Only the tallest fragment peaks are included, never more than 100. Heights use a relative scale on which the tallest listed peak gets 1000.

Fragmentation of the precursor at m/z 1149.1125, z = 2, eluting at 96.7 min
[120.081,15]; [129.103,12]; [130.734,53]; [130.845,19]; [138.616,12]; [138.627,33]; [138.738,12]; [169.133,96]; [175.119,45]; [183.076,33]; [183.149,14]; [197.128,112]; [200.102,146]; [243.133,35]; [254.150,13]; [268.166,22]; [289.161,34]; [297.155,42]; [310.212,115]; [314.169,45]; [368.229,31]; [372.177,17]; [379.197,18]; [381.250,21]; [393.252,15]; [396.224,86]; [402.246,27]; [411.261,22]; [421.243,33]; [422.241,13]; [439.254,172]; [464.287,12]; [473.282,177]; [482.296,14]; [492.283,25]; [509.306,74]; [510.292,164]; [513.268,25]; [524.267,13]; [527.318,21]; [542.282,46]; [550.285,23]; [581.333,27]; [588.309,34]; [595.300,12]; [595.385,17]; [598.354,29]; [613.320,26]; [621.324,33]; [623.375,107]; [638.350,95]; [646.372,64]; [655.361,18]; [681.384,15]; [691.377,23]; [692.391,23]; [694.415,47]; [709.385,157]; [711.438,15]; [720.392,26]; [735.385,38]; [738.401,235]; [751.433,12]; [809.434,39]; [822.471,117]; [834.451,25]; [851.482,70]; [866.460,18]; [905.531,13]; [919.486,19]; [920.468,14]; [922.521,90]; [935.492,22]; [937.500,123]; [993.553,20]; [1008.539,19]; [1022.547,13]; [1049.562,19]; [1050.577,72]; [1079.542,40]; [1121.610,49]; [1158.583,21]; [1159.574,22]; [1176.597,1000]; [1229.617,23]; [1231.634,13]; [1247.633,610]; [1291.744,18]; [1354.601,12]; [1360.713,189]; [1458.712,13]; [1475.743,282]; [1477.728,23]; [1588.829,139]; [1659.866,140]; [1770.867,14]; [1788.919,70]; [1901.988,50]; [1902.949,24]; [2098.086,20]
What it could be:
#1 AQPVLEALDIAPGSTVFDALNR (99%)
Chemical formula: C102H165N27O33
Protein: phosphoribosylformylglycinamidine synthase (AXG93_2015s1190, A0A176W4C9)
Measured neutral mass: 2296.210 Da
Labelled peaks: 175.119 -> y1 | 289.161 -> y2 | 402.246 -> y3 | 473.282 -> y4 | 588.309 -> y5 | 834.451 -> y7 | 935.492 -> y8 | 1079.542 -> y10 | 1176.597 -> y11 | 1247.633 -> y12 | 1360.713 -> y13 | 1475.743 -> y14 | 1588.829 -> y15 | 1659.866 -> y16 | 1788.919 -> y17 | 1901.988 -> y18 | 1049.562 -> y20^2 | 200.102 -> b2 | 297.155 -> b3 | 396.224 -> b4 | 509.306 -> b5 | 638.350 -> b6 | 709.385 -> b7 | 822.471 -> b8 | 937.500 -> b9 | 1050.577 -> b10 | 1121.610 -> b11 | 1158.583 -> y11-H2O | 1159.574 -> y11-NH3 | 1229.617 -> y12-H2O | 1458.712 -> y14-NH3 | 183.076 -> b2-NH3 | 379.197 -> b4-NH3 | 492.283 -> b5-NH3 | 621.324 -> b6-NH3 | 691.377 -> b7-H2O | 919.486 -> b9-H2O | 920.468 -> b9-NH3 | 368.229 -> a4 | 169.133 -> internal-PV-CO | 197.128 -> internal-PV | 243.133 -> internal-LE | 310.212 -> internal-PVL | 314.169 -> internal-LEA | 439.254 -> internal-PVLE | 510.292 -> internal-PVLEA | 623.375 -> internal-PVLEAL | 120.081 -> imm F

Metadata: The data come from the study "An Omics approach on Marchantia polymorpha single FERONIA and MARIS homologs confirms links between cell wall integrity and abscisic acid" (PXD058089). The sample material stems from Marchantia polymorpha. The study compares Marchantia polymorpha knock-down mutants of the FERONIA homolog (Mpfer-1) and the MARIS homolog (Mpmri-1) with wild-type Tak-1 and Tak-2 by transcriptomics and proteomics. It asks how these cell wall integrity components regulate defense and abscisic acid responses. Experimental condition: run type: fraction series; material: thallus with rhizoids; pooled conditions: Tak-1, Tak-2, Mpfer-1, Mpmri-1; extract: strong cation exchange fractionation; fraction: SCX fraction 7. The protein sample was treated with trypsin for digestion. Instrument and fragmentation method: Q Exactive Plus, HCD.